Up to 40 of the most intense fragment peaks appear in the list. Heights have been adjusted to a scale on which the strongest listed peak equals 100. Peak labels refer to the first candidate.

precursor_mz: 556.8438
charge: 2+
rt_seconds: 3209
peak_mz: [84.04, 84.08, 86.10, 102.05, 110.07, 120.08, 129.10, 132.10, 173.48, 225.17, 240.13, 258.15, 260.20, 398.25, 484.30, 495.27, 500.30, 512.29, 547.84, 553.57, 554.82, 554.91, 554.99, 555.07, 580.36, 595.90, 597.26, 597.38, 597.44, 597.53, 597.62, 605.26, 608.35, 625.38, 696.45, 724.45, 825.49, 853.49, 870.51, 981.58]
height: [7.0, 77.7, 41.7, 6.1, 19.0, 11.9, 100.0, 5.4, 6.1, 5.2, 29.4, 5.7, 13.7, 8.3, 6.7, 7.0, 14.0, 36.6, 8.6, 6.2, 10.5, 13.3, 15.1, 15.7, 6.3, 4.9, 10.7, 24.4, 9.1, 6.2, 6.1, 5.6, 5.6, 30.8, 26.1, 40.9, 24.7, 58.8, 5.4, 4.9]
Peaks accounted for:
132.10  y1
260.20  y2
398.25  b3
512.29  b4
625.38  b5
724.45  b6
853.49  b7
981.58  b8
495.27  b4-NH3
608.35  b5-NH3
484.30  a4
597.38  a5
696.45  a6
825.49  a7
547.84  precursor-H2O^2+
84.04  immonium E-H2O
84.08  immonium K-NH3
86.10  immonium L/I
102.05  immonium E
Best candidate: RLQNLVEKI, probability 99%
Modifications: none | Molecular formula: C49H89N15O14 | Calculated monoisotopic mass: 1111.6713 Da | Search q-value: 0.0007 | Organism: Homo sapiens | Order taken from the database: R1-Q3

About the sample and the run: Taxon: Homo sapiens. The sample: run type: fraction series; strain: SK-N-MC expressing HLA-A*02:01; material: cells; health: Ewing sarcoma; treatment: interferon gamma; dose: 100 IU/mL; time: 24 h; extract: HLA class I peptides (bb7.2 immunoprecipitation); fraction: 1. No enzymatic digestion preceded the measurement of these peptides. Fragment spectra were generated by HCD and measured on Orbitrap Fusion.